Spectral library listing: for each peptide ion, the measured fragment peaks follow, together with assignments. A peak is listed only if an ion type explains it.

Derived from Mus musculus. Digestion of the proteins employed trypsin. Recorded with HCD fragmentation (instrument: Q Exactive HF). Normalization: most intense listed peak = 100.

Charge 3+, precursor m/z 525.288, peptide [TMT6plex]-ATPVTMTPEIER
102.055: 3 [immonium E]
104.053: 29 [immonium M]
158.092: 4 [y1-NH3]
175.119: 33 [y1]
181.097: 3 [int. TP-H2O]
197.129: 3 [int. PV]
199.108: 13 [int. TP]
205.101: 10 [int. TM-CO]
215.139: 4 [int. EI-CO]
227.103: 31 [int. PE]
230.170: 10 [intact tag]
233.095: 9 [int. TM]
243.134: 6 [int. EI]
273.212: 7 [a1]
287.135: 6 [y2-NH3]
301.207: 22 [b1]
304.161: 5 [y2]
322.174: 11 [y5 2+]
328.150: 3 [int. TPE]
334.143: 2 [int. TMT]
340.187: 7 [int. PEI]
374.260: 11 [a2]
384.244: 12 [b2-H2O]
400.219: 4 [y3-NH3]
402.255: 100 [b2]
417.245: 22 [y3]
469.229: 4 [int. PEIE]
481.297: 4 [b3-H2O]
499.308: 3 [b3]
528.278: 3 [y4-H2O]
546.288: 19 [y4]
570.381: 20 [a4]
598.376: 40 [b4]
626.314: 7 [y5-NH3]
643.341: 66 [y5]
671.429: 7 [a5]
681.413: 30 [b5-H2O]
699.424: 34 [b5]
744.389: 14 [y6]
802.470: 2 [a6]
830.465: 3 [b6]
875.429: 8 [y7]
958.465: 4 [y8-H2O]
976.477: 9 [y8]
Certainty: secure, 99%